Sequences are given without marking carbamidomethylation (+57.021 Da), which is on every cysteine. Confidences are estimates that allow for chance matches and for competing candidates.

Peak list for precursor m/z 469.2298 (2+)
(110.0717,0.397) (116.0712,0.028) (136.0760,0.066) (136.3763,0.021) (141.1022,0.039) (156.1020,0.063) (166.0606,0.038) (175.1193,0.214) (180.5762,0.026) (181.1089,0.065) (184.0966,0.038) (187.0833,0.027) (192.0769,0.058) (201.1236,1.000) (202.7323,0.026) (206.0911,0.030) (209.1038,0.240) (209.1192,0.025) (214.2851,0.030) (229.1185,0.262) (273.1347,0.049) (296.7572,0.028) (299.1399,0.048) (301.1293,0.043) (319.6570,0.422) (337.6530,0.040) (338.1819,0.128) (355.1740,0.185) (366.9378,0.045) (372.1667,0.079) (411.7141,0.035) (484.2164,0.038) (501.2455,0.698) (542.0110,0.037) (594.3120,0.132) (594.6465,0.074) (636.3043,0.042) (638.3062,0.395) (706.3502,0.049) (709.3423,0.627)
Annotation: 201.1236 = a2, 501.2455 = y3, 709.3423 = y5, 319.6570 = y4 2+, 110.0717 = imm. H, 638.3062 = y4, 229.1185 = b2, 209.1038 = int(AH), 175.1193 = y1, 355.1740 = y5 2+, 338.1819 = y2, 372.1667 = int(AHY), 136.0760 = imm. Y, 181.1089 = int(AH-CO), 273.1347 = int(HY-CO), 301.1293 = int(HY), 484.2164 = y3-NH3, 411.7141 = y6 2+
Candidates, best first:
- DIAHYYR | 0.99
Molecular formula: C43H60N12O12 | Backbone bonds with an ion: 6 of 6 | Protein match: Oxidative stress-induced growth inhibitor 1 (OSGIN1, Q9UJX0) | Precursor neutral mass: 936.445 Da | Residues whose order the peaks leave open: none

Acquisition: The sample under study is from Homo sapiens. Note that fragmentation was by HCD.